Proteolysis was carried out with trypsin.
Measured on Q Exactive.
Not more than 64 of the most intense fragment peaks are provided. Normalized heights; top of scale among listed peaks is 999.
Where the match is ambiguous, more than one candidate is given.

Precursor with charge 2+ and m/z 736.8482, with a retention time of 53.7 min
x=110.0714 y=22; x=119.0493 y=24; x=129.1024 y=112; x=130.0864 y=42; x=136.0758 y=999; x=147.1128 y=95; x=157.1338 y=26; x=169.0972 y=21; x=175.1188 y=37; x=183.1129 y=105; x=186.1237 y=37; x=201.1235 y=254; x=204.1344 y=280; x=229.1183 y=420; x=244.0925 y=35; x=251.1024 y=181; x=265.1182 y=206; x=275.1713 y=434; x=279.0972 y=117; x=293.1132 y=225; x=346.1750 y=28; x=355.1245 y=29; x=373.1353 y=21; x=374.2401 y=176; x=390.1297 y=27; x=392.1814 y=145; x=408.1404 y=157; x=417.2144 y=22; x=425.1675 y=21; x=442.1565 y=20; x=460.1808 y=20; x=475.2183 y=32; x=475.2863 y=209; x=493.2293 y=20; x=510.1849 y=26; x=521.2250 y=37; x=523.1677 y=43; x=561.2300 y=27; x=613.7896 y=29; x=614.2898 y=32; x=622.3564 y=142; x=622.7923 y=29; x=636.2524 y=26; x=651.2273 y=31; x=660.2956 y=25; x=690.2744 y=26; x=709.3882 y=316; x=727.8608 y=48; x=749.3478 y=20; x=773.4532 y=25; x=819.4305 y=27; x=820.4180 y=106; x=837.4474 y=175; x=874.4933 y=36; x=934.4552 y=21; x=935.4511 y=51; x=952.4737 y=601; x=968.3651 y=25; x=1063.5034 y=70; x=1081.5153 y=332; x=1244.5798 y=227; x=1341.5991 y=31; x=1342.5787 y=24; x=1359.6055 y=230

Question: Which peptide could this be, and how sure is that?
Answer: IDYEDQSFTVAGK (firm, 99%)

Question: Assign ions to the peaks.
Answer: 136.0758 (imm. Y); 952.4737 (y9); 275.1713 (y3); 229.1183 (b2); 1081.5153 (y10); 709.3882 (y7); 204.1344 (y2); 201.1235 (a2); 1359.6055 (y12); 1244.5798 (y11); 293.1132 (internal YE); 475.2863 (y5); 265.1182 (internal YE-CO); 251.1024 (internal DY-CO); 374.2401 (y4); 837.4474 (y8); 408.1404 (internal DYE); 392.1814 (b3); 622.3564 (y6); 279.0972 (internal DY); 129.1024 (y1-H2O); 820.4180 (y8-NH3); 147.1128 (y1); 1063.5034 (y10-H2O); 935.4511 (y9-NH3); 523.1677 (internal DYED); 130.0864 (y1-NH3); 186.1237 (y2-H2O); 521.2250 (b4); 244.0925 (internal DQ); 614.2898 (y11-H2O^2 13C); 1341.5991 (y12-H2O); 613.7896 (y11-H2O^2); 355.1245 (internal EDQ-H2O); 622.7923 (y11^2); 819.4305 (y8-H2O); 390.1297 (internal DYE-H2O); 636.2524 (b5); 1342.5787 (y12-NH3); 934.4552 (y9-H2O); 373.1353 (internal EDQ); 493.2293 (a4)

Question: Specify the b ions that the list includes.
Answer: b2, b3, b4 and b5.

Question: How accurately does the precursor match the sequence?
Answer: Referenced to the computed m/z of 736.8488, the error is -0.8 ppm.